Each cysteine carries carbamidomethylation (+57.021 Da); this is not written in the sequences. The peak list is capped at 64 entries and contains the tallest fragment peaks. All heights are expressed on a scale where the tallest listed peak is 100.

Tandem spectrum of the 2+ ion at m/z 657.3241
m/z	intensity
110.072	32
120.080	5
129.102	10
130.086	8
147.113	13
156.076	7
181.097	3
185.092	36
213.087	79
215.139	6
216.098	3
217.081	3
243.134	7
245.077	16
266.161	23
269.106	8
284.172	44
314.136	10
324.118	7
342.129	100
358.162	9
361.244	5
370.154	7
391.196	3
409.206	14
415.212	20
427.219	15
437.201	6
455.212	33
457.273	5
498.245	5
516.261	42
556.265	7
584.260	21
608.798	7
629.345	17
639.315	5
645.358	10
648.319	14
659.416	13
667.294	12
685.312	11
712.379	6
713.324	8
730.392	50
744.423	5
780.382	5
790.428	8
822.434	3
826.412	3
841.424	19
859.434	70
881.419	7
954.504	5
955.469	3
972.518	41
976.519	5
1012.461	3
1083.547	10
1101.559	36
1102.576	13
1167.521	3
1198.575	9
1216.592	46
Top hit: PDELETITMHK
ID confidence: 99%
Molecular formula: C56H92N14O20S
Error: +0.3 ppm
Explained intensity: 87%
Protein: UDP-glucose:glycoprotein glucosyltransferase 1 (UGGT1, Q9NYU2)
Protein positions: 648-658
Taxon: Homo sapiens
Neutral mass: 1312.634 Da
Assigned peaks:
110.072: H immonium
129.102: y1-H2O
130.086: y1-NH3
147.113: y1
185.092: a2
213.087: b2
215.139: internal TI
217.081: internal DE-CO
243.134: internal EL
245.077: internal DE
266.161: y2-H2O
269.106: internal MH
284.172: y2
314.136: a3
324.118: b3-H2O
342.129: b3
358.162: internal DEL
370.154: internal TMH
415.212: y3
427.219: a4
437.201: b4-H2O
455.212: b4
498.245: y4-H2O
516.261: y4
556.265: a5
584.260: b5
608.798: y10²⁺
629.345: y5
648.319: prec-H2O²⁺
667.294: b6-H2O
712.379: y6-H2O
730.392: y6
780.382: b7-H2O
841.424: y7-H2O
859.434: y7
881.419: b8-H2O
954.504: y8-H2O
972.518: y8
1012.461: b9-H2O
1083.547: y9-H2O
1101.559: y9
1198.575: y10-H2O
1216.592: y10

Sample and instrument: The sample was taken from Homo sapiens. MS/MS fragmentation: HCD.